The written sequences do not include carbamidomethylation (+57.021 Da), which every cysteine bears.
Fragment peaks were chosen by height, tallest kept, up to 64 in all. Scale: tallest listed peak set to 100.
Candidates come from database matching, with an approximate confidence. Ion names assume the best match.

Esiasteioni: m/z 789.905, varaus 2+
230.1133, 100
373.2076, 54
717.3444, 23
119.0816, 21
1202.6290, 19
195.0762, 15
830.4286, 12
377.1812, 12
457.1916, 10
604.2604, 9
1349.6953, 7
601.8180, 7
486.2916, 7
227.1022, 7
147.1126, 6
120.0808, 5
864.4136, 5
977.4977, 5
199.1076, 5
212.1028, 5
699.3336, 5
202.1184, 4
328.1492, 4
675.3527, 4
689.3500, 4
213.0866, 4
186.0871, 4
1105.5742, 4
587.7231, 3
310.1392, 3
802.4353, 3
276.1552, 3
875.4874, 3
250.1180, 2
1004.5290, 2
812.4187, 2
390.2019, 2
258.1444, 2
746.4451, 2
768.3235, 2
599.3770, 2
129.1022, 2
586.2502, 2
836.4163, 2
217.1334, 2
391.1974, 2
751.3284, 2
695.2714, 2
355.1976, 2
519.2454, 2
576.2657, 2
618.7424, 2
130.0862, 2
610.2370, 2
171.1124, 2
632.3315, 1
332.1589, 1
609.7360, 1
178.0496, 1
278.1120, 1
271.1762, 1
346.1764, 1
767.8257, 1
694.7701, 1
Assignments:
m/z 230.11: b2
m/z 373.21: y3
m/z 717.34: PTEEFL internal
m/z 1202.63: y10
m/z 377.18: b3
m/z 457.19: PTEE internal
m/z 604.26: PTEEF internal
m/z 1349.70: y11
m/z 601.82: y10^2+
m/z 486.29: y4
m/z 227.10: PE internal
m/z 147.11: y1
m/z 120.08: immonium F
m/z 199.11: PT internal
m/z 212.10: b2-H2O
m/z 202.12: a2
m/z 328.15: PTE internal
m/z 675.35: y11^2+
m/z 213.09: b2-NH3
m/z 1105.57: y9
m/z 310.14: PTE-H2O internal
m/z 276.16: y2
m/z 875.49: y7
m/z 1004.53: y8
m/z 390.20: EFL internal
m/z 258.14: y2-H2O
m/z 746.45: y6
m/z 599.38: y5
m/z 129.10: y1-H2O
m/z 355.20: y3-H2O
m/z 519.25: EEFL internal
m/z 130.09: y1-NH3
m/z 171.11: PT-CO internal
m/z 346.18: FPT internal
Proposed sequence: TQFPTEEFLIPEK, 99%
Modifications: none | Molecular formula: C74H111N15O23 | Share of listed intensity explained: 74% | Species: Phaffia rhodozyma | Precursor neutral mass: 1577.795 Da

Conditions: The specimen is from Phaffia rhodozyma. Conditions of this sample: strain: CBS 6938; material: cells; time: 12 h culture; extract: K-ε-GG ubiquitin remnant peptide enrichment. Proteolytic enzyme: trypsin. Run on Q Exactive HF-X, fragmented with HCD.